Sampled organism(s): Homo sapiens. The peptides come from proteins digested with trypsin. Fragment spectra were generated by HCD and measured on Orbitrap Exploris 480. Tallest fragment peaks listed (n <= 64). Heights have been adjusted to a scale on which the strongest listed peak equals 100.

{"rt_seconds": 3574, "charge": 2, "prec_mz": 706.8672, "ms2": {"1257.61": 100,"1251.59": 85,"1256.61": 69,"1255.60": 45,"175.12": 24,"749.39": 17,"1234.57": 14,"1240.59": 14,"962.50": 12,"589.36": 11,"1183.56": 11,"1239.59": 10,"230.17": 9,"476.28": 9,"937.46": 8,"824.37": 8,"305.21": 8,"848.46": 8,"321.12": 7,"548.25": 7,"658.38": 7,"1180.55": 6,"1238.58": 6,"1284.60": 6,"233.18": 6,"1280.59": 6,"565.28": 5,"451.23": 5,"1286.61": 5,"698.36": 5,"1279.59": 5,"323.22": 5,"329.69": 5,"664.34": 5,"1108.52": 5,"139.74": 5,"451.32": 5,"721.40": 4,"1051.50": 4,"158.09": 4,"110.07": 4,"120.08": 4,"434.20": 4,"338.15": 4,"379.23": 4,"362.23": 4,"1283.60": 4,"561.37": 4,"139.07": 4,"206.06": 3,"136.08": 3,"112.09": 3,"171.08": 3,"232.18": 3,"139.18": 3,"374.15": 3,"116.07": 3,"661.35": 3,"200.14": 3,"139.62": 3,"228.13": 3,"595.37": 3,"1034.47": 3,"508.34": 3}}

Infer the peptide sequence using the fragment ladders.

Taking the precursor at m/z 706.8672 with its charge of 2+, we get a neutral mass of 1411.720 Da.

y series, read from the C-terminus, starting from water plus a proton (19.018):
y1 175.12: +156.10 = R
y2 338.15: +163.03 = M(+31.99)
y3 451.23: +113.08 = L/I
y4 565.28: +114.05 = N
y5 664.34: +99.06 = V
y6 824.37: +160.03 = C(+57.02)
y7 937.46: +113.09 = L/I
y8 1051.50: +114.04 = N
Step from the last y ion to MH+: 361.23 = G with the terminal +304.21

b fragments, read from the N-terminus, starting with one proton (1.007):
b1 362.23: +361.22 = G with the terminal +304.21
b2 476.28: +114.05 = N
b3 589.36: +113.08 = L/I
b4 749.39: +160.03 = C(+57.02)
b5 848.46: +99.07 = V
b6 962.50: +114.04 = N
Gap from the last b ion to MH+ - H2O: 432.22 = an unread stretch

The peptide assignment is [TMTpro]-GNLC[Carbamidomethyl]VNLM[Dioxidation]R, for which the calculated mass is 1411.724 Da. Caveat: nothing in these steps tells L from I.

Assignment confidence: 90%
Annotation:
112.09	Imm-R-NH3
158.09	y1-NH3
175.12	y1
305.21	cleaved tag
321.12	y2-NH3
338.15	y2
362.23	b1
374.15	int C[Carbamidomethyl]VN
434.20	y3-NH3
451.23	y3
476.28	b2
548.25	y4-NH3
561.37	a3
565.28	y4
589.36	b3
664.34	y5
698.36	precursor-NH3 2+
721.40	a4
749.39	b4
824.37	y6
848.46	b5
937.46	y7
962.50	b6
1034.47	y8-NH3
1051.50	y8